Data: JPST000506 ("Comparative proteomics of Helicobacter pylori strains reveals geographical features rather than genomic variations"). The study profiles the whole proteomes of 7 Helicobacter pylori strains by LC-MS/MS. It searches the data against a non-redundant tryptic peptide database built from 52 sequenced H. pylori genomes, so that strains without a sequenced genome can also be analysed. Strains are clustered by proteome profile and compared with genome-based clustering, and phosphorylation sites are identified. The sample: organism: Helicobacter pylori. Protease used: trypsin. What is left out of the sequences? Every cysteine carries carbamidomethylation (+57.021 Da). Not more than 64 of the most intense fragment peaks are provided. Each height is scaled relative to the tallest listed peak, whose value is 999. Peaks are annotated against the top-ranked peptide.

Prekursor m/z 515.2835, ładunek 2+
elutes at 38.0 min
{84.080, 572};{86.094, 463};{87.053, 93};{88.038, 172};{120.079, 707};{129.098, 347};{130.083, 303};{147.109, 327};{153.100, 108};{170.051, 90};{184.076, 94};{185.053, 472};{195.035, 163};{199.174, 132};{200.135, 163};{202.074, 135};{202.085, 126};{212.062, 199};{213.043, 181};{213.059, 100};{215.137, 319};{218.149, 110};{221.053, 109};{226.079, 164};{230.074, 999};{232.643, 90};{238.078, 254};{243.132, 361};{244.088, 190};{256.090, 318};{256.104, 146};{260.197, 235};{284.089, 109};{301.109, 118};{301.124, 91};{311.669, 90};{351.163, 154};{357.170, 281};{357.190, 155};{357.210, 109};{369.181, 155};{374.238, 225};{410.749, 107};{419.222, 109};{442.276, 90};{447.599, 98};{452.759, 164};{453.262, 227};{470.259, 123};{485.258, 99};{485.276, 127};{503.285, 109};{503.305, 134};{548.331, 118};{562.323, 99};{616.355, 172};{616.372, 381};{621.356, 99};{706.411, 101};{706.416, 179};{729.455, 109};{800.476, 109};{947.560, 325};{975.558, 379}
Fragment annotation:
y2 +LK: 260.197
y3 +N: 374.238
y4 +E: 503.285
y5 +L: 616.372
y6 +L: 729.455
y7 +A: 800.476
b2 +DN: 230.074
b3 +A: 301.109
y3-NH3: 357.210
y4-H2O: 485.276
b3-NH3: 284.089
a1: 88.038
a2: 202.085
int(LLEN): 470.259
K-NH3 immonium: 84.080
L/I immonium: 86.094
Sequence: DNALLENLK
Posterior probability: 0.99
Mods: none
Error: +2.2 ppm
Organism: Helicobacter pylori
Precursor neutral mass: 1028.552 Da
Order taken from the database: D1-N2, L8-K9